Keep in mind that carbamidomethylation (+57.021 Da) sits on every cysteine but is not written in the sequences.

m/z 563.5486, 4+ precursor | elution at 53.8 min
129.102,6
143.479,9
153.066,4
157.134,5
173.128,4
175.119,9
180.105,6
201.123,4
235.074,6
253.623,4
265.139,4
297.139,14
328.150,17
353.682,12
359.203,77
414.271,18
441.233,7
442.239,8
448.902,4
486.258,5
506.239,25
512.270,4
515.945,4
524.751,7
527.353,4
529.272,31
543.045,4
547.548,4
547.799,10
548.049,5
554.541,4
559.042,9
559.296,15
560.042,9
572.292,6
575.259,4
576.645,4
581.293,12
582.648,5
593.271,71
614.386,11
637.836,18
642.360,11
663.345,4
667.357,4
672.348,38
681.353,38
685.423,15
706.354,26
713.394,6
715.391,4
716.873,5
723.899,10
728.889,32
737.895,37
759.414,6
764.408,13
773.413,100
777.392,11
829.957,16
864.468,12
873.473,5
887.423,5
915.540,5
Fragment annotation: [(175.119, "y1 +R"), (359.203, "y3 +PS"), (180.105, "y3^2"), (506.239, "y4 +M(ox)"), (253.623, "y4^2"), (593.271, "y5 +S"), (297.139, "y5^2"), (706.354, "y6 +L"), (353.682, "y6^2"), (777.392, "y7 +A"), (524.751, "b9^2"), (581.293, "b10^2 +L"), (637.836, "b11^2 +L"), (681.353, "b12^2 +S"), (737.895, "b13^2 +L"), (773.413, "b14^2 +A"), (515.945, "b14^3"), (829.957, "b15^2 +L"), (873.473, "b16^2 +S"), (582.648, "b16^3"), (442.239, "y4-64"), (529.272, "y5-64"), (575.259, "y5-18"), (265.139, "y5-64^2"), (642.360, "y6-64"), (713.394, "y7-64"), (572.292, "b10-18^2"), (672.348, "b12-18^2"), (728.889, "b13-18^2"), (764.408, "b14-18^2"), (864.468, "b16-18^2"), (547.548, "precursor-64^4"), (559.042, "precursor-18^4"), (173.128, "LS-28 internal"), (201.123, "LS internal"), (235.074, "SM(ox) internal"), (547.799, "precursor-64^4 13C"), (548.049, "precursor-64^4 13C2"), (559.296, "precursor-18^4 13C")]
Top hit: KVHIN(deam)GCHTLLSLALSM(ox)PSR (90%)
Modified residues: deamidation on N5 and oxidation on M17
Chemical formula: C96H163N29O29S2
Theoretical neutral mass: 2250.1613 Da
Precursor error: +1.8 ppm
Intensity explained: 81%
Backbone bonds with an ion: 10 of 19
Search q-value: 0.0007
Precursor neutral mass: 2250.165 Da
Order taken from the database: K1-T9, P18-S19

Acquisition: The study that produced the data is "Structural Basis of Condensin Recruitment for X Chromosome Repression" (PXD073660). organism=Caenorhabditis elegans. The sample: treatment: BS3 cross-linking; dose: 0.5 mM BS3; extract: in-gel trypsin digest of cross-linked bands. Proteins were proteolysed with trypsin. Instrument used: Orbitrap Ascend.